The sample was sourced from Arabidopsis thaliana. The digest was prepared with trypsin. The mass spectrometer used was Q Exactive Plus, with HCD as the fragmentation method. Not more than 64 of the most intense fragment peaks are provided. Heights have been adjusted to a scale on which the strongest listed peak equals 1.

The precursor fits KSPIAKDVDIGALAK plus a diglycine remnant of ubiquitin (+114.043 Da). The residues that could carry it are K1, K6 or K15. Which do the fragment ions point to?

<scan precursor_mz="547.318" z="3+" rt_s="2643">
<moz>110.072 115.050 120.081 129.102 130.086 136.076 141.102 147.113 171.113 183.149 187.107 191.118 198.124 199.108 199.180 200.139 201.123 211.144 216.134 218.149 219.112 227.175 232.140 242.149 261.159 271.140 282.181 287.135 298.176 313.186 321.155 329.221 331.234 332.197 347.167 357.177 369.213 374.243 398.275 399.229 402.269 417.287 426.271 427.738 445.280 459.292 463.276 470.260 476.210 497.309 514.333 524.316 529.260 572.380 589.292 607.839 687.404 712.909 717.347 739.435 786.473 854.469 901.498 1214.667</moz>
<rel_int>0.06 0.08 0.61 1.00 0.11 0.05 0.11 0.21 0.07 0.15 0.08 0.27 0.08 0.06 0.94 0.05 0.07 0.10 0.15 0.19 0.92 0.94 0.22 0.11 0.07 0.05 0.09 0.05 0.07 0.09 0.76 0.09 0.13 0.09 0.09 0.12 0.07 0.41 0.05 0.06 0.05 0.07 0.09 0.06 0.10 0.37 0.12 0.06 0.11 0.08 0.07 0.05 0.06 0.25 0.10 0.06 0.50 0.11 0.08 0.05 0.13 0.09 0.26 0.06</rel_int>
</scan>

ion(s): b2 at 216.134, b4 at 426.271 and y13++ at 712.909 | fits: K6 | does not fit: K1. K6, not K15, is consistent with y5 at 459.292, y7 at 687.404 and y9 at 901.498. The modification lies on K6, hence KSPIAK[GG]DVDIGALAK.

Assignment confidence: 0.99
Peak annotations: 129.102 is y1-H2O, 130.086 is y1-NH3, 147.113 is y1, 198.124 is b2-H2O, 199.108 is b2-NH3, 200.139 is y2-H2O, 201.123 is y2-NH3, 216.134 is b2, 218.149 is y2, 242.149 is int IGA, 282.181 is int PIA, 298.176 is int SPI, 313.186 is b3, 331.234 is y3, 357.177 is int DIGA, 369.213 is int SPIA, 398.275 is a4, 402.269 is y4, 426.271 is b4, 427.738 is b7++, 459.292 is y5, 497.309 is b5, 524.316 is int PIAK[GG], 572.380 is y6, 607.839 is y11++, 687.404 is y7, 712.909 is y13++, 739.435 is b6, 786.473 is y8, 854.469 is b7, 901.498 is y9, 1214.667 is y11